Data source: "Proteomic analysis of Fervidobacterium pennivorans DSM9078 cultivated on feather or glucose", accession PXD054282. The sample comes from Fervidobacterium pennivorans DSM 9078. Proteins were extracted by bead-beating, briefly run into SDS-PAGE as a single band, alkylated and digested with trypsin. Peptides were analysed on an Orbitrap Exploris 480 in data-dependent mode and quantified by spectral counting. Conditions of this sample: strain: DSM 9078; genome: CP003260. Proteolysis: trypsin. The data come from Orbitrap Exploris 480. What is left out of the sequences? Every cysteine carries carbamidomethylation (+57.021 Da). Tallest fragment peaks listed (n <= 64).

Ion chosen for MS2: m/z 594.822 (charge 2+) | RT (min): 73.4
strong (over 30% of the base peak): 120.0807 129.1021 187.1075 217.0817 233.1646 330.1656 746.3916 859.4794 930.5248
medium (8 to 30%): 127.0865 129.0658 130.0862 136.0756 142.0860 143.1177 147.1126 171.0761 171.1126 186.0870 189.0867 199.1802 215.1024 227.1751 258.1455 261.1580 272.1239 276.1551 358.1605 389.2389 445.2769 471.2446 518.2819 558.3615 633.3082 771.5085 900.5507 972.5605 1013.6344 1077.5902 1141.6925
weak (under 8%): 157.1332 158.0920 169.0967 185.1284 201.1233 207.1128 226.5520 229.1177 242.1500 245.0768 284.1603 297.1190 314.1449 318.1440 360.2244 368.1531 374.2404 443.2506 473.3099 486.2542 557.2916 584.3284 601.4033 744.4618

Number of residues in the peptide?
It has 10 residues.

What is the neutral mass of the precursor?
Take the m/z, subtract 1.00728, multiply what remains by 2, and you get 1187.629 Da.

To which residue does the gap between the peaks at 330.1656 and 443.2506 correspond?
The two peaks differ by 113.0850; this matches leucine or isoleucine (L/I), residue mass 113.0841.

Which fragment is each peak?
[(147.1126, "y1"), (276.1551, "y2"), (389.2389, "y3"), (518.2819, "y4"), (633.3082, "y5"), (746.3916, "y6"), (859.4794, "y7"), (972.5605, "y8"), (217.0817, "b2"), (330.1656, "b3"), (443.2506, "b4"), (129.1021, "y1-H2O"), (130.0862, "y1-NH3"), (258.1455, "y2-H2O"), (189.0867, "a2"), (358.1605, "int. IDE"), (471.2446, "int. LIDE")]

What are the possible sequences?
#1 TDLLIDEIEK | 99%

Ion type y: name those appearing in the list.
y1, y2, y3, y4, y5, y6, y7 and y8.

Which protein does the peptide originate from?
DUF155 domain-containing protein (Ferpe_0916, H9UBY4), residues 136 to 145.

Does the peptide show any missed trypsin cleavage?
The peptide contains none.

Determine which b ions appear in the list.
b2, b3 and b4.